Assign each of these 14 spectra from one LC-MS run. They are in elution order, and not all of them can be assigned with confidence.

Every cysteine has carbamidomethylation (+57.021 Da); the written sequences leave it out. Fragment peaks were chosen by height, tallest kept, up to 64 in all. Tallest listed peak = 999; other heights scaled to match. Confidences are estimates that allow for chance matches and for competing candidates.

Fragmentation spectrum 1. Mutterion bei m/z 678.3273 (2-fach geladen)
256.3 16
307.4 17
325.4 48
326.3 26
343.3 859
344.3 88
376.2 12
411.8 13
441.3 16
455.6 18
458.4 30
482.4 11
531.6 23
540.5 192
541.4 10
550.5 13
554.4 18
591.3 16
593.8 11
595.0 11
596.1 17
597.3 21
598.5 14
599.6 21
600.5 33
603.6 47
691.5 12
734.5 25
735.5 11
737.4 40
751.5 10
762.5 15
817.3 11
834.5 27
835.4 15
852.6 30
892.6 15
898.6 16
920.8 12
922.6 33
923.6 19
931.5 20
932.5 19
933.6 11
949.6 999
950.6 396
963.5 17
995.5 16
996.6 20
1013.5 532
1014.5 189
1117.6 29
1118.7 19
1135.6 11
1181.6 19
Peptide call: M(ox)EVASAHRDPAR
Probability: 0.99
Modifications: oxidation on M1
Elemental formula: C54H90N20O19S
Explained intensity: 46%
Backbone bonds with an ion: 3 of 11
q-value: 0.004
Order taken from the database: M1-E2, V3-R8, P10-R12
Interpreted peaks: {"343.3": "y3", "458.4": "y4", "540.5": "y10²⁺", "1013.5": "b9", "325.4": "y3-H2O", "597.3": "y5-NH3", "734.5": "y6-NH3", "531.6": "y10-H2O²⁺", "735.5": "y6-NH3 13C", "1014.5": "b9 13C"}

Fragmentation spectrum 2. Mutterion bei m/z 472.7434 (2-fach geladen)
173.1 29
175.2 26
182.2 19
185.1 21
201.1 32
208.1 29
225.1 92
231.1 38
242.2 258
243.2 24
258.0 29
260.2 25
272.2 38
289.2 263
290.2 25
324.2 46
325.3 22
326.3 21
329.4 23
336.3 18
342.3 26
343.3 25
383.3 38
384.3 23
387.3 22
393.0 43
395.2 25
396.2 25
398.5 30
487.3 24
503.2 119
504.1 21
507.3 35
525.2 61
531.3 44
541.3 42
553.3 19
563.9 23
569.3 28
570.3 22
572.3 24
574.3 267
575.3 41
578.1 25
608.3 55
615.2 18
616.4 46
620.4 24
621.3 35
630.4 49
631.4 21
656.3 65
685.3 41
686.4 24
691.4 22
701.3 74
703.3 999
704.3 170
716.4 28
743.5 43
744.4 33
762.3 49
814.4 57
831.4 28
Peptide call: IQEAVDNR
Probability: 0.99
Modifications: none
Elemental formula: C38H65N13O15
Explained intensity: 62%
Backbone bonds with an ion: 7 of 7
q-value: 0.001
Order taken from the database: none
Interpreted peaks: {"175.2": "y1", "289.2": "y2", "503.2": "y4", "574.3": "y5", "703.3": "y6", "831.4": "y7", "242.2": "b2", "541.3": "b5", "656.3": "b6", "685.3": "y6-H2O", "814.4": "y7-NH3", "225.1": "b2-NH3", "504.1": "y4 13C", "575.3": "y5 13C", "704.3": "y6 13C"}

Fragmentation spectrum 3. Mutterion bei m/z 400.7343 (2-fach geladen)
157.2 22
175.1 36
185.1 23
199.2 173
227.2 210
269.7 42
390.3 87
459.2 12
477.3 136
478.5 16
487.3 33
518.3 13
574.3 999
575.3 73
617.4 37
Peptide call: ILPSSQR
Probability: 0.98
Modifications: none
Elemental formula: C34H61N11O11
Explained intensity: 91%
Backbone bonds with an ion: 4 of 6
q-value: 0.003
Order taken from the database: S5-Q6
Interpreted peaks: {"175.1": "y1", "390.3": "y3", "477.3": "y4", "574.3": "y5", "227.2": "b2", "157.2": "y1-H2O", "459.2": "y4-H2O", "199.2": "a2", "575.3": "y5 13C"}

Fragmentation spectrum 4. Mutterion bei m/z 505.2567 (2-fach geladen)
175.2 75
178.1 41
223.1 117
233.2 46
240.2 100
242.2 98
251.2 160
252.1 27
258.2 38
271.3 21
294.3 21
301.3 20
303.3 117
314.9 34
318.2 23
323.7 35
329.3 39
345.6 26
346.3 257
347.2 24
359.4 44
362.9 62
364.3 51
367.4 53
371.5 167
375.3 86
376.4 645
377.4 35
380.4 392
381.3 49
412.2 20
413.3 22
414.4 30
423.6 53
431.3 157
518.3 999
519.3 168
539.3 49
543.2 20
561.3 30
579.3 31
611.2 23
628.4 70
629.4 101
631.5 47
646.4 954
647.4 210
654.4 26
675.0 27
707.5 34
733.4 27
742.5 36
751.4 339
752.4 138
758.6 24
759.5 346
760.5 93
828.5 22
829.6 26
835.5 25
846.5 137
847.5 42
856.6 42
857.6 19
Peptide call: YSIQSQQR
Probability: 0.99
Modifications: none
Elemental formula: C42H68N14O15
Explained intensity: 65%
Backbone bonds with an ion: 7 of 7
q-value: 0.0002
Order taken from the database: none
Interpreted peaks: {"175.2": "y1", "303.3": "y2", "431.3": "y3", "518.3": "y4", "646.4": "y5", "323.7": "y5²⁺", "759.5": "y6", "380.4": "y6²⁺", "846.5": "y7", "251.2": "b2", "364.3": "b3", "579.3": "b5", "707.5": "b6", "835.5": "b7", "413.3": "y3-H2O", "628.4": "y5-H2O", "629.4": "y5-NH3", "742.5": "y6-NH3", "828.5": "y7-H2O", "829.6": "y7-NH3", "233.2": "b2-H2O", "346.3": "b3-H2O", "561.3": "b5-H2O", "223.1": "a2", "519.3": "y4 13C", "647.4": "y5 13C", "760.5": "y6 13C", "847.5": "y7 13C"}

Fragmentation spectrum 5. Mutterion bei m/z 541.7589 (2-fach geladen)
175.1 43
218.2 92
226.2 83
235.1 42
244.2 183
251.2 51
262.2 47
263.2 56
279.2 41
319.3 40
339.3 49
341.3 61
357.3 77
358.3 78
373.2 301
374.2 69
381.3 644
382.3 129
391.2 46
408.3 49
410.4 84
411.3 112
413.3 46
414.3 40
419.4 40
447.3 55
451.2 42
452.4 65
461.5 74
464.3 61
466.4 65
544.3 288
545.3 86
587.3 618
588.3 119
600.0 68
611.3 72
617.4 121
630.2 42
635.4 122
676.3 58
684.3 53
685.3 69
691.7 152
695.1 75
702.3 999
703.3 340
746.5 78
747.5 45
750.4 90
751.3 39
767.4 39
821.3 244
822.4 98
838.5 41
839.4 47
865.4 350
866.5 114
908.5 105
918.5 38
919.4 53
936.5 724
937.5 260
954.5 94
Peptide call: DSLRDDYAK
Probability: 0.98
Modifications: none
Elemental formula: C45H71N13O18
Explained intensity: 58%
Backbone bonds with an ion: 6 of 8
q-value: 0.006
Order taken from the database: D1-L3
Interpreted peaks: {"218.2": "y2", "381.3": "y3", "611.3": "y5", "767.4": "y6", "587.3": "b5", "702.3": "b6", "865.4": "b7", "936.5": "b8", "750.4": "y6-NH3", "684.3": "b6-H2O", "685.3": "b6-NH3", "918.5": "b8-H2O", "919.4": "b8-NH3", "175.1": "a2", "908.5": "a8", "382.3": "y3 13C", "588.3": "b5 13C", "703.3": "b6 13C", "751.3": "y6-NH3 13C", "866.5": "b7 13C", "937.5": "b8 13C"}

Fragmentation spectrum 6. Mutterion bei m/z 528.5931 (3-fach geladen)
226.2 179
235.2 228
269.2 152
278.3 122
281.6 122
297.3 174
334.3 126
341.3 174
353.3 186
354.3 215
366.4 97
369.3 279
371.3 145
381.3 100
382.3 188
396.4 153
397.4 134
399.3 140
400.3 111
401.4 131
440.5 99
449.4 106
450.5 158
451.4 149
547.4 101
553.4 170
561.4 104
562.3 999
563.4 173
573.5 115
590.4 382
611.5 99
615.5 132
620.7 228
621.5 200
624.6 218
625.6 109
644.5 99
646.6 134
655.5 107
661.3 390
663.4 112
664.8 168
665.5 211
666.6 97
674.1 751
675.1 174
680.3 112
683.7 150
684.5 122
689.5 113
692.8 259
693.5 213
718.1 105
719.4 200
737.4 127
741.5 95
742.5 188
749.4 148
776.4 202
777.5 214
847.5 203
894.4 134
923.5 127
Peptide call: KYAQVM(ox)ADVTGEQK
Probability: 0.90
Modifications: oxidation on M6
Elemental formula: C67H110N18O24S
Explained intensity: 27%
Backbone bonds with an ion: 8 of 13
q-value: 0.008
Order taken from the database: K1-A3, T10-E12, Q13-K14
Interpreted peaks: {"562.3": "y5", "661.3": "y6", "776.4": "y7", "847.5": "y8", "547.4": "y10²⁺", "611.5": "y11²⁺", "590.4": "b5", "737.4": "b6", "369.3": "b6²⁺", "923.5": "b8", "655.5": "b12²⁺", "563.4": "y5 13C"}

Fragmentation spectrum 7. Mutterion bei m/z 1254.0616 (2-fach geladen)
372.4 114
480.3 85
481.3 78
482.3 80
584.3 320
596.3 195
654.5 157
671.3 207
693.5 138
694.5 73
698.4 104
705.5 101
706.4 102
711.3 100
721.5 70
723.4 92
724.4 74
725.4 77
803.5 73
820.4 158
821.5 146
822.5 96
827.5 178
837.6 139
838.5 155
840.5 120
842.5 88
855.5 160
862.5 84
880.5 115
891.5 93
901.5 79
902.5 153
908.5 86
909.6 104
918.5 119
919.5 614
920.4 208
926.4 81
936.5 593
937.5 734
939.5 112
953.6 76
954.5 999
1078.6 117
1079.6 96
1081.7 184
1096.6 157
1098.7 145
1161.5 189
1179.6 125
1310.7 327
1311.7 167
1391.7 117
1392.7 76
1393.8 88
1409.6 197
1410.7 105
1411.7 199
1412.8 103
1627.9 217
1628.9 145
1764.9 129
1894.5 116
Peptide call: EAANEVEHSETPDQQNIQDPQK
Probability: 0.90
Modifications: none
Elemental formula: C102H159N31O43
Explained intensity: 34%
Backbone bonds with an ion: 7 of 21
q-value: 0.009
Order taken from the database: E1-E7, S9-E10, P12-D13, N16-D19, P20-K22
Interpreted peaks: {"372.4": "y3", "842.5": "y7", "1098.7": "y9", "1310.7": "y11", "1411.7": "y12", "706.4": "y12²⁺", "1627.9": "y14", "1764.9": "y15", "880.5": "b8", "1096.6": "b10", "1409.6": "b13", "705.5": "b13²⁺", "711.3": "y6-NH3", "953.6": "y8-NH3", "1081.7": "y9-NH3", "1393.8": "y12-H2O", "596.3": "b6-H2O", "725.4": "b7-H2O", "862.5": "b8-H2O", "1078.6": "b10-H2O", "1179.6": "b11-H2O", "1391.7": "b13-H2O", "939.5": "a9", "1311.7": "y11 13C", "1410.7": "b13 13C", "1412.8": "y12 13C", "1628.9": "y14 13C"}

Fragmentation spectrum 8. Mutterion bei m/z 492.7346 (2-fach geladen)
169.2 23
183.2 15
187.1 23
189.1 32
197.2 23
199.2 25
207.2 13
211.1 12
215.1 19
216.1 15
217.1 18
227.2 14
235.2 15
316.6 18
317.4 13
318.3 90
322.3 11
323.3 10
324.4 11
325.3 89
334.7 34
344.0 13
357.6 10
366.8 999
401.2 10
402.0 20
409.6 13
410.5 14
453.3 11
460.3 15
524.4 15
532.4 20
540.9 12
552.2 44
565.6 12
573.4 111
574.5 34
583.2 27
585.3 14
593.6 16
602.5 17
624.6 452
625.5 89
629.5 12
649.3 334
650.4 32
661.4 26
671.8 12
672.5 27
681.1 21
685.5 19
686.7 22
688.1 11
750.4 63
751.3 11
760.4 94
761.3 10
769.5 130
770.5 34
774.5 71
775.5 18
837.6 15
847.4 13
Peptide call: FSTPVMM(ox)R
Probability: 0.65
Could also be: FSTPVM(ox)MR (0.30)
Interpreted peaks, taking the likeliest candidate: {"552.2": "y4", "649.3": "y5", "325.3": "y5²⁺", "750.4": "y6", "366.8": "y6-H2O²⁺", "318.3": "b3-H2O", "650.4": "y5 13C", "751.3": "y6 13C"}

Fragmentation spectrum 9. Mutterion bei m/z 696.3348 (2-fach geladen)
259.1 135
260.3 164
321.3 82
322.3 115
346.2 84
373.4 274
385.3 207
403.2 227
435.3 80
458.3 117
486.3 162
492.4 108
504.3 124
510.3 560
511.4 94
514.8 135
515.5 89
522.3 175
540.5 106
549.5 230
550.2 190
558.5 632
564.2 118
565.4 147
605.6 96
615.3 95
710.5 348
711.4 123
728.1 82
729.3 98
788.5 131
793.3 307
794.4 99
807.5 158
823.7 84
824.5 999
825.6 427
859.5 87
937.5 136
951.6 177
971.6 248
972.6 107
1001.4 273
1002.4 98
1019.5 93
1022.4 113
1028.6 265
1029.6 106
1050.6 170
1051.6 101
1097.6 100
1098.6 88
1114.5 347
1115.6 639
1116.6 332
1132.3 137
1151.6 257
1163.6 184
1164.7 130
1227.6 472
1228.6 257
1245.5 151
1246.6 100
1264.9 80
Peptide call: EM(ox)SGFNEAHLLK
Probability: 0.99
Modifications: oxidation on M2
Elemental formula: C60H94N16O20S
Explained intensity: 67%
Backbone bonds with an ion: 9 of 11
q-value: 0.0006
Order taken from the database: E1-M2, E7-A8
Interpreted peaks: {"260.3": "y2", "373.4": "y3", "510.3": "y4", "710.5": "y6", "824.5": "y7", "971.6": "y8", "486.3": "y8²⁺", "1028.6": "y9", "1115.6": "y10", "558.5": "y10²⁺", "1019.5": "b9", "1245.5": "b11", "492.4": "y4-H2O", "807.5": "y7-NH3", "1097.6": "y10-H2O", "259.1": "b2-H2O", "346.2": "b3-H2O", "403.2": "b4-H2O", "550.2": "b5-H2O", "793.3": "b7-H2O", "1001.4": "b9-H2O", "1114.5": "b10-H2O", "1227.6": "b11-H2O", "511.4": "y4 13C", "711.4": "y6 13C", "794.4": "b7-H2O 13C", "825.6": "y7 13C", "972.6": "y8 13C", "1029.6": "y9 13C", "1098.6": "y10-H2O 13C", "1116.6": "y10 13C", "1246.6": "b11 13C"}

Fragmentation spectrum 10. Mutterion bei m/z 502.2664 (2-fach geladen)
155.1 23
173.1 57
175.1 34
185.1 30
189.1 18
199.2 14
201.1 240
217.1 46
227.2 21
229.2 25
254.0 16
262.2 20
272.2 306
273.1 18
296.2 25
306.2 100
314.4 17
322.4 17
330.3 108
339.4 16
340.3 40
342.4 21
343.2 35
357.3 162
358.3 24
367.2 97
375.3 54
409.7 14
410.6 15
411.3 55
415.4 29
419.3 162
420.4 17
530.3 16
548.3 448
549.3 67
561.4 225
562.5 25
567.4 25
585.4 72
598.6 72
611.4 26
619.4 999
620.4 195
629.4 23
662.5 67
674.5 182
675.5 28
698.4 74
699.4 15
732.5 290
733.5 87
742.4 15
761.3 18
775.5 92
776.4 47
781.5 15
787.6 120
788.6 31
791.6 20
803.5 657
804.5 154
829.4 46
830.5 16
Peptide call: AEALAEIMR
Probability: 0.99
Modifications: none
Elemental formula: C42H74N12O14S
Explained intensity: 71%
Backbone bonds with an ion: 7 of 8
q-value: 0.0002
Order taken from the database: A1-E2
Interpreted peaks: {"175.1": "y1", "306.2": "y2", "419.3": "y3", "548.3": "y4", "619.4": "y5", "732.5": "y6", "803.5": "y7", "201.1": "b2", "272.2": "b3", "585.4": "b6", "698.4": "b7", "829.4": "b8", "367.2": "b4-H2O", "567.4": "b6-H2O", "173.1": "a2", "357.3": "a4", "420.4": "y3 13C", "549.3": "y4 13C", "620.4": "y5 13C", "699.4": "b7 13C", "733.5": "y6 13C", "804.5": "y7 13C", "830.5": "b8 13C"}

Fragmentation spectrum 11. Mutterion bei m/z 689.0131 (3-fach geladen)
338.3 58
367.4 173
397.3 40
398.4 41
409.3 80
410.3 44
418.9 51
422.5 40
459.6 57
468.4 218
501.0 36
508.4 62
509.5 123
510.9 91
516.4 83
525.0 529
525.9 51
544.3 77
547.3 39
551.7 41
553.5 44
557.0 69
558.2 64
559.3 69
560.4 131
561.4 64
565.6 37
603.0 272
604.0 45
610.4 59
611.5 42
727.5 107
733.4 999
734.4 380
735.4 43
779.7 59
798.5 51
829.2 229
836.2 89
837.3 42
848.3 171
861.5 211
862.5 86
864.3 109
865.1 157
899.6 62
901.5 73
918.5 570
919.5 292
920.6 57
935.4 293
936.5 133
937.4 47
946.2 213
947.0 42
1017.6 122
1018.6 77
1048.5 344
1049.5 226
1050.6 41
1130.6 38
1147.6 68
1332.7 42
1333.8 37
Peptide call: REFNCEVIVGQPQVAYR
Probability: 0.99
Modifications: only the fixed ones
Elemental formula: C90H141N27O27S
Explained intensity: 73%
Backbone bonds with an ion: 10 of 16
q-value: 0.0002
Order taken from the database: R1-N4, C5-E6, P12-Q13, Y16-R17
Interpreted peaks: {"338.3": "y2", "409.3": "y3", "508.4": "y4", "733.4": "y6", "367.4": "y6²⁺", "861.5": "y7", "918.5": "y8", "1017.6": "y9", "509.5": "y9²⁺", "547.3": "b4", "836.2": "b6", "935.4": "b7", "468.4": "b7²⁺", "1048.5": "b8", "525.0": "b8²⁺", "1147.6": "b9", "603.0": "b10²⁺", "1332.7": "b11", "829.2": "b14²⁺", "864.3": "b15²⁺", "946.2": "b16²⁺ or y16-H2O²⁺", "734.4": "y6 13C", "837.3": "b6 13C", "862.5": "y7 13C", "919.5": "y8 13C", "936.5": "b7 13C", "1018.6": "y9 13C", "1049.5": "b8 13C", "1333.8": "b11 13C"}

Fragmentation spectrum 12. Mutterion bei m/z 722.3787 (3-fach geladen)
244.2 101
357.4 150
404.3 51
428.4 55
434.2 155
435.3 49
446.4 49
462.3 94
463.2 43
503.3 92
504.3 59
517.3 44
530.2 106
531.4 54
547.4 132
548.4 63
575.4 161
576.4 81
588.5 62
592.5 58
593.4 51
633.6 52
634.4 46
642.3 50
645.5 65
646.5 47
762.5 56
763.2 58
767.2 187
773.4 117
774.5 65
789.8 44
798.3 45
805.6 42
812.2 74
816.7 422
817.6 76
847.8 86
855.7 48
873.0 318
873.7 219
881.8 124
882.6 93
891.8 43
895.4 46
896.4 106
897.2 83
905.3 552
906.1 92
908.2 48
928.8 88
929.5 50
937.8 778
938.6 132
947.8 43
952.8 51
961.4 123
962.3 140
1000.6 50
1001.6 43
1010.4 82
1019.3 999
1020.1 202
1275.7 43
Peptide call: KYEIVEFNRENTVADLPK
Probability: 0.99
Modifications: none
Elemental formula: C97H153N25O31
Explained intensity: 52%
Backbone bonds with an ion: 9 of 17
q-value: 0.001
Order taken from the database: E6-T12, V13-A14, P17-K18
Interpreted peaks: {"244.2": "y2", "357.4": "y3", "642.3": "y6", "767.2": "y13²⁺", "816.7": "y14²⁺", "873.0": "y15²⁺", "937.8": "y16²⁺", "1019.3": "y17²⁺", "633.6": "b5", "847.8": "b14²⁺", "905.3": "b15²⁺", "961.4": "b16²⁺", "517.3": "b4-NH3", "896.4": "b15-NH3²⁺ or b15-H2O²⁺", "1010.4": "b17²⁺ or y17-H2O²⁺"}

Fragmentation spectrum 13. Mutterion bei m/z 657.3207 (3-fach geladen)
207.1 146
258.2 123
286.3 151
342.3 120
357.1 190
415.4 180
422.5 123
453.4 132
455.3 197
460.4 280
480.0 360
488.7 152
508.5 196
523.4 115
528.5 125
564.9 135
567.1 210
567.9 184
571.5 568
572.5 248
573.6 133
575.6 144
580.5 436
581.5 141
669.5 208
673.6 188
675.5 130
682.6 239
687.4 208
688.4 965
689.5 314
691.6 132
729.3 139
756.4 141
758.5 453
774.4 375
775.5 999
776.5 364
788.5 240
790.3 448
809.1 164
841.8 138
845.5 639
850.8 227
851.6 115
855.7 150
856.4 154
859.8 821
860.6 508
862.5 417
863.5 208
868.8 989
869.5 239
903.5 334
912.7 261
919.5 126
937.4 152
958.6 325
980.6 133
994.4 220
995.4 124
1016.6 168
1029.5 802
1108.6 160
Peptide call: SFTTHLSYGNSSVEEALK
Probability: 0.99
Modifications: none
Elemental formula: C86H132N22O31
Explained intensity: 45%
Backbone bonds with an ion: 9 of 17
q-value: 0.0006
Order taken from the database: S1-F2, T3-L6, G9-N10, E14-L17
Interpreted peaks: {"688.4": "y6", "775.5": "y7", "862.5": "y8", "868.8": "y16²⁺", "687.4": "b6", "774.4": "b7", "937.4": "b8", "1108.6": "b10", "691.6": "b13²⁺", "912.7": "b17²⁺", "845.5": "y8-NH3", "1016.6": "y10-NH3", "809.1": "y15-H2O²⁺", "669.5": "b6-H2O", "919.5": "b8-H2O", "903.5": "b17-H2O²⁺", "207.1": "a2", "460.4": "y4 or b8-H2O²⁺", "758.5": "y7-NH3 or y14-H2O²⁺", "689.5": "y6 13C", "776.5": "y7 13C", "863.5": "y8 13C"}

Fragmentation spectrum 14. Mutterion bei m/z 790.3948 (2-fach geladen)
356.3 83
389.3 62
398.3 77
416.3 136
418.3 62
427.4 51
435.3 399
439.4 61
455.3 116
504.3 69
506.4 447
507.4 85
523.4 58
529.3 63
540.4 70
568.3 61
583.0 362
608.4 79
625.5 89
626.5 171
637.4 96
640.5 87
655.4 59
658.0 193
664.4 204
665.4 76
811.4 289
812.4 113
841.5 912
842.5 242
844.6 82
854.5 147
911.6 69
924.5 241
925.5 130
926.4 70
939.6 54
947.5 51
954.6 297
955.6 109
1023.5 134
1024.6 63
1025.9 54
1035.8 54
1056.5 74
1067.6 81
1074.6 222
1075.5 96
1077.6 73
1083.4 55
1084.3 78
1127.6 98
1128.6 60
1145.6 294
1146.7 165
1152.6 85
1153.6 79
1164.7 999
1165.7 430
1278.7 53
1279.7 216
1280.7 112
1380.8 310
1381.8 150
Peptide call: AQTDPLIDGYAPYR
Probability: 0.99
Modifications: none
Elemental formula: C71H106N18O23
Explained intensity: 67%
Backbone bonds with an ion: 10 of 13
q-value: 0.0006
Order taken from the database: A1-Q2, P12-R14
Interpreted peaks: {"435.3": "y3", "506.4": "y4", "841.5": "y7", "954.6": "y8", "1067.6": "y9", "1164.7": "y10", "583.0": "y10²⁺", "1279.7": "y11", "640.5": "y11²⁺", "1380.8": "y12", "416.3": "b4", "626.5": "b6", "854.5": "b8", "911.6": "b9", "1074.6": "b10", "1145.6": "b11", "418.3": "y3-NH3", "398.3": "b4-H2O", "608.4": "b6-H2O", "1056.5": "b10-H2O", "1127.6": "b11-H2O", "507.4": "y4 13C", "842.5": "y7 13C", "955.6": "y8 13C", "1075.5": "b10 13C", "1165.7": "y10 13C", "1280.7": "y11 13C", "1381.8": "y12 13C"}

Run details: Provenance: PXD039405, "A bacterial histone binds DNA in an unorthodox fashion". Conditions of this sample: organism: Bdellovibrio bacteriovorus; material: cells; extract: sucrose gradient top fraction (soluble cytosolic proteins); method: LTQ Orbitrap Velos, CID, 120 min stepped gradient. The enzyme used for digestion was trypsin. Method used for fragmentation: CID. The fragment scans are low resolution (about ±0.5 m/z).